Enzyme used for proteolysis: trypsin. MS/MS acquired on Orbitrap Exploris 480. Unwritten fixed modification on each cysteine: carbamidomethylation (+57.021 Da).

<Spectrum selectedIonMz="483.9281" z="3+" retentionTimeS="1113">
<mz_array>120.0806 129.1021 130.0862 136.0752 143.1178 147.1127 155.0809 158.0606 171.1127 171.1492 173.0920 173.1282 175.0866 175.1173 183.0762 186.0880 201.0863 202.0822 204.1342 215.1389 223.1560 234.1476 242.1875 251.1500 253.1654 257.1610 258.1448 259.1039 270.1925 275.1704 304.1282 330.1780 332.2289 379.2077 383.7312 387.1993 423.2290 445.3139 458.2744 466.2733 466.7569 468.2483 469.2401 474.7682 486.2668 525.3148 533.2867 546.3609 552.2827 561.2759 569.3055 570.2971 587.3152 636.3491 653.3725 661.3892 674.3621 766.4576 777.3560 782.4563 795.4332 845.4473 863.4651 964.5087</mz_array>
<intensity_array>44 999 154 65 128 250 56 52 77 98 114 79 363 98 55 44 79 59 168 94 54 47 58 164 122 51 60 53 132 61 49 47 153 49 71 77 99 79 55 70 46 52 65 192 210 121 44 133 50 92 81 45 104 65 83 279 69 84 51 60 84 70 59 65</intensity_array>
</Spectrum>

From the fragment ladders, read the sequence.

The 3+ precursor ion, m/z 483.9281, has neutral mass 1448.762 Da.

y-ion series, C-terminus onward, starting at 19.018 (water plus a proton):
y1 147.1127: +128.0949 = K
y2 204.1342: +57.0215 = G
y3 332.2289: +128.0947 = K
y4 445.3139: +113.0850 = L/I
y5 546.3609: +101.0470 = T
y6 661.3892: +115.0283 = D
y? 863.4651: +202.0759 = perhaps A + M, or D + S, or T + T (order unknown)
y? 964.5087: +101.0436 = T
The last y ion falls 485.26 short of MH+, which corresponds to a stretch of undetermined residues

Beginning at a proton (1.007), read the b ions from the N-terminus:
b? 330.1780: +329.1707 = a stretch of undetermined residues
b? 387.1993: +57.0213 = G
b? 486.2668: +99.0675 = V
b? 587.3152: +101.0484 = T

That gives [gap 329.1707]GVT[gap 202.0759]DTLKGK; these steps do not settle the rest. L stands for leucine or isoleucine, which have the same mass.

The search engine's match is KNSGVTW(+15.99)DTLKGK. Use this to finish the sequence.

KNS weighs 329.170, for the gap of 329.1707.
W(+15.99) weighs 202.074, for the gap of 202.0759.
The peptide's calculated mass is 1448.762 Da.

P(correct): 90%
Peak labels:
mz,ion
129.1021,y1-18
130.0862,y1-17
147.1127,y1
204.1342,y2
258.1448,GVT internal
259.1039,NSG internal
330.1780,b3
332.2289,y3
387.1993,b4
423.2290,y7-18^2
445.3139,y4
458.2744,a5
469.2401,b5-17
486.2668,b5
546.3609,y5
569.3055,b6-18
587.3152,b6
661.3892,y6
845.4473,y7-18
863.4651,y7
964.5087,y8